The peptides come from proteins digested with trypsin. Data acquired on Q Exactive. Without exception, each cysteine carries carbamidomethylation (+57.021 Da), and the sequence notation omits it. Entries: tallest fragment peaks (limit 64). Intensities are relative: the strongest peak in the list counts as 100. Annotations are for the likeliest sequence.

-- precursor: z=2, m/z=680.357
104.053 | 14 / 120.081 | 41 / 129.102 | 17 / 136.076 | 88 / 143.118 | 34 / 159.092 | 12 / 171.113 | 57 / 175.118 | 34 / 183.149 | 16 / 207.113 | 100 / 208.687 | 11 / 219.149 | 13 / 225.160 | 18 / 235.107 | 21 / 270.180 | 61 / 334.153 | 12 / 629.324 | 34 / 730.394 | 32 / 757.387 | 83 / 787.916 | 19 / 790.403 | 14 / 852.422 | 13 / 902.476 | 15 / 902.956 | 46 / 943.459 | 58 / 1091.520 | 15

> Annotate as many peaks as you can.
175.118 y1, 629.324 y5, 757.387 y7, 943.459 y8, 171.113 b2, 270.180 b3, 143.118 a2, 334.153 int(FW), 120.081 F immonium, 159.092 W immonium

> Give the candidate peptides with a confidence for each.
GIVFWGAPLEDR (firm)

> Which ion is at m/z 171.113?
The identity of the m/z 171.113 peak is b2: the first 2 residues (GI), charge 1+.